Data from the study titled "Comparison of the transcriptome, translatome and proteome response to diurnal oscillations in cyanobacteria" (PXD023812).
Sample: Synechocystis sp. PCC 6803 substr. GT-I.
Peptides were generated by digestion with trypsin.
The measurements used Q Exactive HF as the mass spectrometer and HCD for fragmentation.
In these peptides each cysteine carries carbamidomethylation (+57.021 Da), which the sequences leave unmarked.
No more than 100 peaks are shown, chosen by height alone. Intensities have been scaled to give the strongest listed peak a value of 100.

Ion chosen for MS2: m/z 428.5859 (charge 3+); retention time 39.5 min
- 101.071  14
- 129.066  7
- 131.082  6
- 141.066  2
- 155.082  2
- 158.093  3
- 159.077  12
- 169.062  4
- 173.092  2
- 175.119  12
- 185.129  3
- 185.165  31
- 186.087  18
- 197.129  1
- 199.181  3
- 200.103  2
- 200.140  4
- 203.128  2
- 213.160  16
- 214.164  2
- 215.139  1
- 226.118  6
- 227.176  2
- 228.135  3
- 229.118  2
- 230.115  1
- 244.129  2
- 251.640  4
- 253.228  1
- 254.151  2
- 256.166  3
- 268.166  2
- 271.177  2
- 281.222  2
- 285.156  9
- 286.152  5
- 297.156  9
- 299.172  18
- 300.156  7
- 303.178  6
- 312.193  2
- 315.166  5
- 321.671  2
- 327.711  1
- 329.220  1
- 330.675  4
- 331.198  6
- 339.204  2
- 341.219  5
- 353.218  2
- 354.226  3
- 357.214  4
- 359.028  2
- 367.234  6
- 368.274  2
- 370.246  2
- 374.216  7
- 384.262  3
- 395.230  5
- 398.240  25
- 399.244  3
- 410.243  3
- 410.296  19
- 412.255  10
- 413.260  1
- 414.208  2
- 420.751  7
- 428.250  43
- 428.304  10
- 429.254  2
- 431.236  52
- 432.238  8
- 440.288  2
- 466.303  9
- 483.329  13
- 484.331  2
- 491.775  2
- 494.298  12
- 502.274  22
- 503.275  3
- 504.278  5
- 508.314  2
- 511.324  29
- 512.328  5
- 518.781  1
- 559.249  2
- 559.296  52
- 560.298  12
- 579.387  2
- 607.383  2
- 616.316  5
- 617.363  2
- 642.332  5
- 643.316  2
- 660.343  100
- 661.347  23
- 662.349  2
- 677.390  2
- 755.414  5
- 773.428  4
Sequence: LVANLITGAGAQR
Probability correct: 99%
Molecular formula: C55H98N18O17
Calculated monoisotopic mass: 1282.7357 Da
Precursor error: +0.1 ppm
Share of listed intensity explained: 74%
Bond coverage: 10 of 12
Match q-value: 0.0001
From protein: Ribose-phosphate pyrophosphokinase (prs, Q55848)
Protein positions: 132-144
Stretches of unproven order: L1-V2, A3-N4
Identified fragments: imm. Q = 101.071 | int GA = 129.066 | int TG-CO = 131.082 | int TG-H2O = 141.066 | y_1-NH3 = 158.093 | int TG = 159.077 | y_1 = 175.119 | a_2 = 185.165 | int AN = 186.087 | int IT-H2O = 197.129 | int LI-CO = 199.181 | int AQ = 200.103 | int NL-CO = 200.140 | b_2 = 213.160 | b_2 iso1 = 214.164 | int IT = 215.139 | int LI = 227.176 | int NL = 228.135 | int TGA = 230.115 | y_5++ = 251.640 | int VAN = 285.156 | y_2-NH3 = 286.152 | int ANL = 299.172 | y_2 = 303.178 | y_7-H2O++ = 321.671 | y_7++ = 330.675 | int NLI = 341.219 | a_4 = 370.246 | y_3 = 374.216 | b_4 = 398.240 | b_4 iso1 = 399.244 | int ANLI = 412.255 | int ANLI iso1 = 413.260 | y_4-NH3 = 414.208 | y_4 = 431.236 | y_4 iso1 = 432.238 | a_5 = 483.329 | a_5 iso1 = 484.331 | y_10-H2O++ = 491.775 | b_5-NH3 = 494.298 | y_5 = 502.274 | y_5 iso1 = 503.275 | b_5 = 511.324 | b_5 iso1 = 512.328 | y_6 = 559.296 | y_6 iso1 = 560.298 | b_6-NH3 = 607.383 | y_7-H2O = 642.332 | y_7-NH3 = 643.316 | y_7 = 660.343 | y_7 iso1 = 661.347 | y_7 iso2 = 662.349 | y_8-H2O = 755.414 | y_8 = 773.428